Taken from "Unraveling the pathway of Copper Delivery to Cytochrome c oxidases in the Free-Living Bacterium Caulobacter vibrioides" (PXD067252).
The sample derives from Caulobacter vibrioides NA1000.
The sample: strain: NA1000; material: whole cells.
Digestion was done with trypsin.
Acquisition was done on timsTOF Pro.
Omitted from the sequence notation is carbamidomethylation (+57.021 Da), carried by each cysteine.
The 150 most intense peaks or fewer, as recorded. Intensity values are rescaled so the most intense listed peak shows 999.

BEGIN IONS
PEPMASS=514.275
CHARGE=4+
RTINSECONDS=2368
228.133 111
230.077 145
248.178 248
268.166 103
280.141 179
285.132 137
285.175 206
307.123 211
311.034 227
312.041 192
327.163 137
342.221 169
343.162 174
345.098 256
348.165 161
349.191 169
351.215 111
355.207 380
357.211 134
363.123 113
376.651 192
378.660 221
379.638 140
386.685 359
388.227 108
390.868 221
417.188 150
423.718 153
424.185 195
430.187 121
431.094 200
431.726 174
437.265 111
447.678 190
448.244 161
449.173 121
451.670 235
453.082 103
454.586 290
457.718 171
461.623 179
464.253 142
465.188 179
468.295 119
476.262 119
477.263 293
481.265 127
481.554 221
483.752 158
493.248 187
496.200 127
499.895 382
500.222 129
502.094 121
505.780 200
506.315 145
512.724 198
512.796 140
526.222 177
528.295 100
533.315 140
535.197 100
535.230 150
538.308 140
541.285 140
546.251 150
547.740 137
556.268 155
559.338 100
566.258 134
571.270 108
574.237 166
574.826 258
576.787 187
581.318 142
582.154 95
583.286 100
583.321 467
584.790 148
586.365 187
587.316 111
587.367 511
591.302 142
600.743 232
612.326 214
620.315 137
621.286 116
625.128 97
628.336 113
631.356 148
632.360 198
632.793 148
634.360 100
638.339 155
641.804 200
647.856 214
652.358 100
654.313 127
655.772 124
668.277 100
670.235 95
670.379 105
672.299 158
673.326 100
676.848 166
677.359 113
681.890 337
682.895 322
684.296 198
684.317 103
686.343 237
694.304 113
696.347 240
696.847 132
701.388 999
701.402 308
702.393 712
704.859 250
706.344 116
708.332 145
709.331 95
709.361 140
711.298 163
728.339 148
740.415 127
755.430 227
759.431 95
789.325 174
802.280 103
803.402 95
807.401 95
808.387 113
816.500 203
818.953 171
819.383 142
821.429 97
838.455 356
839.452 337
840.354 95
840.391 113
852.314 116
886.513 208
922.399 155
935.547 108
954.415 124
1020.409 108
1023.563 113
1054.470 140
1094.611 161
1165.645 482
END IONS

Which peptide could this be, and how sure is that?
SDSQKFPVAAHALAYLAHK (99%)

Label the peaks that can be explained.
355.207 [y3], 386.685 [b7-18^2], 468.295 [y4], 546.251 [b5], 583.321 [y11^2], 584.790 [b11^2], 620.315 [b12^2], 631.356 [y5], 676.848 [b13^2], 886.513 [y8], 1023.563 [y9], 1094.611 [y10], 1165.645 [y11]
Probable co-eluting peptide: MDDNLLHDVVAAAR (3+, m/z 513.92): 388.227 [y4], 586.365 [y6], 701.388 [y7], 838.455 [y8]